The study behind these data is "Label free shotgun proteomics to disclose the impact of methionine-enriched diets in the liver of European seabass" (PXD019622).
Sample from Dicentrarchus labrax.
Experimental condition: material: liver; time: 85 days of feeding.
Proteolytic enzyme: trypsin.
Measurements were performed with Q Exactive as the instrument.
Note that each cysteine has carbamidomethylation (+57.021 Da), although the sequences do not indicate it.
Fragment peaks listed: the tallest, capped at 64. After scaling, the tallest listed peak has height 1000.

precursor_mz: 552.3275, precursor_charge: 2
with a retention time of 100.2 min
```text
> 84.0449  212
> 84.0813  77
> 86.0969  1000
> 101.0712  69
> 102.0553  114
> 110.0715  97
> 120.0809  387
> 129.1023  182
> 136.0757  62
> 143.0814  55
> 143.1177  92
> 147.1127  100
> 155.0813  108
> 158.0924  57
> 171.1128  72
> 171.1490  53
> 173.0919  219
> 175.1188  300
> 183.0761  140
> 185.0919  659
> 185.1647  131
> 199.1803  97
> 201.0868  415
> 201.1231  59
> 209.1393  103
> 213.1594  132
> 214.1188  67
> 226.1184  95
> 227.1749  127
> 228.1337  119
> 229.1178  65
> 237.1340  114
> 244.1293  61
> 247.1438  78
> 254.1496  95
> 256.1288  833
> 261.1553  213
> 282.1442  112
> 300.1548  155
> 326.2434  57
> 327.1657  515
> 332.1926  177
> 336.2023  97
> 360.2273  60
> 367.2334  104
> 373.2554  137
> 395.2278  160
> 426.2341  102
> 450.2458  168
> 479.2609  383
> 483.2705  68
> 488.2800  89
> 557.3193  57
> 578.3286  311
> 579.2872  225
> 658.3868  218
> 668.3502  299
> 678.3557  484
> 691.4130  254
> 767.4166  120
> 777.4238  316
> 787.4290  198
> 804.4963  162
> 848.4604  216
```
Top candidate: EAVLLVFANK
Probability: 0.65
Next best: EAVILVFANK, 0.30
These differ only by I and L, which have the same mass.
Matched peaks for the first candidate: 84.0449: imm(E-H2O), 84.0813: imm(K-NH3), 86.0969: imm(L/I), 102.0553: a1, 120.0809: imm(F), 129.1023: y1-H2O, 147.1127: y1, 173.0919: a2, 183.0761: b2-H2O, 201.0868: b2, 244.1293: y2-NH3, 261.1553: y2, 282.1442: b3-H2O, 300.1548: b3, 326.2434: int VLL, 332.1926: y3, 360.2273: int LVF, 395.2278: b4-H2O, 479.2609: y4, 578.3286: y5, 691.4130: y6, 804.4963: y7